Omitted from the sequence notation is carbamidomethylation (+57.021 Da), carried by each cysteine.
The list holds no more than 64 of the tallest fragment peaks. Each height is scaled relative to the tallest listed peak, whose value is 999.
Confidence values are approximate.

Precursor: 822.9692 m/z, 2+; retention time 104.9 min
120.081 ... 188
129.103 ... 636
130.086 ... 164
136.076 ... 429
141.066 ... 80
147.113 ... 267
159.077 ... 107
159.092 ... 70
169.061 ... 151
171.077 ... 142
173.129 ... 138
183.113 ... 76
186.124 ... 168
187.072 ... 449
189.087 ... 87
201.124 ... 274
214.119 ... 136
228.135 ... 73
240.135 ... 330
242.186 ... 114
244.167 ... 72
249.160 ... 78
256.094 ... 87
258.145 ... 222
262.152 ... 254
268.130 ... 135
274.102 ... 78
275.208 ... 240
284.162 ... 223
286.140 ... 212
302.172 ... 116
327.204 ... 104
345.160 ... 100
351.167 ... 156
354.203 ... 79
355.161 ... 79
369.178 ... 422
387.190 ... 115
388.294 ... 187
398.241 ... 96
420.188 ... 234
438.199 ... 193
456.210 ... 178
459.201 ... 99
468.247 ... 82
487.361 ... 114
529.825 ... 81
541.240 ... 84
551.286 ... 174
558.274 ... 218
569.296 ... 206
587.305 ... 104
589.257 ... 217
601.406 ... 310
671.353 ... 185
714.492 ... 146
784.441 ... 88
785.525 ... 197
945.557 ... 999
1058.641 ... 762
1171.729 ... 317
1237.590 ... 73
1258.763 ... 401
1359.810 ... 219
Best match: EGVTSLICAINVLKK (99%)
Mods: only the fixed ones; Elemental formula: C72H129N19O22S; Precursor error: -2.5 ppm; Matched intensity: 72%; Bonds covered: 13 of 14; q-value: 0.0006
Annotated peaks: y8+ = 945.557, y9+ = 1058.641, y1-H2O+ = 129.103, b2+ = 187.072, b4-H2O+ = 369.178, y11+ = 1258.763, y10+ = 1171.729, y5+ = 601.406, int VT = 201.124, y1+ = 147.113, y2+ = 275.208, int TSL-H2O = 284.162, a3+ = 258.145, y12+ = 1359.810, b3+ = 286.140, b6-H2O+ = 569.296, y7+ = 785.525, y3+ = 388.294, b5-H2O+ = 456.210, int NV-CO = 186.124, y1-NH3+ = 130.086, b2-H2O+ = 169.061, y6+ = 714.492, int TS-H2O = 171.077, int VT-CO = 173.129, int NV = 214.119, b3-H2O+ = 268.130, int TSL = 302.172, b4+ = 387.190, int LK = 242.186, y4+ = 487.361, a2+ = 159.077, b6+ = 587.305, int INV = 327.204, int ICA = 345.160, int CAIN = 459.201, int AINV = 398.241, int TS = 189.087, y9++ = 529.825, int VT-H2O = 183.113, int IN = 228.135

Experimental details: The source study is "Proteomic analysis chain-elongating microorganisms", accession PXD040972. The sample: organism: Clostridium kluyveri-dominated enrichment culture; material: cell pellet; medium: mineral medium. Digestion of the proteins employed trypsin. Data were collected with HCD fragmentation on Q Exactive.